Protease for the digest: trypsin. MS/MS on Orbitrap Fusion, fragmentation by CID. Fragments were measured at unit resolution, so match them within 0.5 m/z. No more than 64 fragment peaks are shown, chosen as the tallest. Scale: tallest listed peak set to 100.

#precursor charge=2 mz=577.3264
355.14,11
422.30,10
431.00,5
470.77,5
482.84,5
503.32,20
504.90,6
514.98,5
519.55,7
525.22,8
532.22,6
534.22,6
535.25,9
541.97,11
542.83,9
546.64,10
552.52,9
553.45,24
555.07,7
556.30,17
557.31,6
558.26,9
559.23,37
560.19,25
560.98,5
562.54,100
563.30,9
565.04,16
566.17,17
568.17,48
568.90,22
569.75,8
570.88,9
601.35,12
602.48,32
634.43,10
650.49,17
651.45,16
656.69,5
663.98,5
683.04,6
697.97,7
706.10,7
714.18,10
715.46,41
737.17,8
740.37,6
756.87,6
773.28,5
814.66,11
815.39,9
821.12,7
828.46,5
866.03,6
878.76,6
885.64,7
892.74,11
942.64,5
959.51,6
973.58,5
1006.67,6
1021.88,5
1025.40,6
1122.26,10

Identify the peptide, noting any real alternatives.
GPNGLLVYQGK[+8.0142]
ID confidence: 0.99
Other contenders: none close

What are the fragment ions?
422.30: b5-NH3+, 503.32: y4+, 535.25: b6-NH3+, 552.52: b6+, 568.17: precursor-H2O++, 602.48: y5+, 634.43: b7-NH3+, 651.45: b7+, 715.46: y6+, 828.46: y7+, 885.64: y8+, 942.64: b9+

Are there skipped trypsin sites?
Missed cleavages: none.

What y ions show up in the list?
y4, y5, y6, y7 and y8.

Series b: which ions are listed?
b6, b7 and b9.

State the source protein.
NADH-cytochrome b5 reductase 3 (Cyb5r3, Q9DCN2), residues 144 to 154.